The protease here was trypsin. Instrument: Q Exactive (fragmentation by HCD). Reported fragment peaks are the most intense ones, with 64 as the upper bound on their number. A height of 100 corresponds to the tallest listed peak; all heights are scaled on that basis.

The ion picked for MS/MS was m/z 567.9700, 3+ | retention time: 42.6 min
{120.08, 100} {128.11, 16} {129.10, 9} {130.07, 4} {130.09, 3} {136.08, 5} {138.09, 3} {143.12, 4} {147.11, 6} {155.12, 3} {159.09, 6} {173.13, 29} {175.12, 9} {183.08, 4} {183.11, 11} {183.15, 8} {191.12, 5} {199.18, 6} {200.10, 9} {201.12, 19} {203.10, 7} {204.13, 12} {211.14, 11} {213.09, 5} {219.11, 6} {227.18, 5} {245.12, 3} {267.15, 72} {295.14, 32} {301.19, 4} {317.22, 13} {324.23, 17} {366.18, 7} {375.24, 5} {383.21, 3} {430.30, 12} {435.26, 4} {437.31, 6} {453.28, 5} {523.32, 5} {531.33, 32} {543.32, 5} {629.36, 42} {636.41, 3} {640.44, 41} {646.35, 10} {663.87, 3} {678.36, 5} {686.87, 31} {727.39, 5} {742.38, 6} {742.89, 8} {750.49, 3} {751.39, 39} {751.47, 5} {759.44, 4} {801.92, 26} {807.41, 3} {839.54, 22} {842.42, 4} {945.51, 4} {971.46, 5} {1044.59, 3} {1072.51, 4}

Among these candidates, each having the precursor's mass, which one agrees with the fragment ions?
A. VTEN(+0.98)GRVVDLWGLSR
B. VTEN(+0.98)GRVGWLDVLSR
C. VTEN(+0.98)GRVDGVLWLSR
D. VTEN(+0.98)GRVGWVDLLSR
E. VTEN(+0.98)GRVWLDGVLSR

Pick E, VTEN(+0.98)GRVWLDGVLSR.

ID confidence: 99%
Fragment matches: Imm-W 159.09, a2 173.13, y1 175.12, b2-H2O 183.11, b2 201.12, y2-NH3 245.12, y3 375.24, y5 531.33, y11 2+ 629.36, y6 646.35, y12-NH3 2+ 678.36, y12 2+ 686.87, y13-H2O 2+ 742.38, y13-NH3 2+ 742.89, y13 2+ 751.39, y7 759.44, y14 2+ 801.92, y8 945.51, y9 1044.59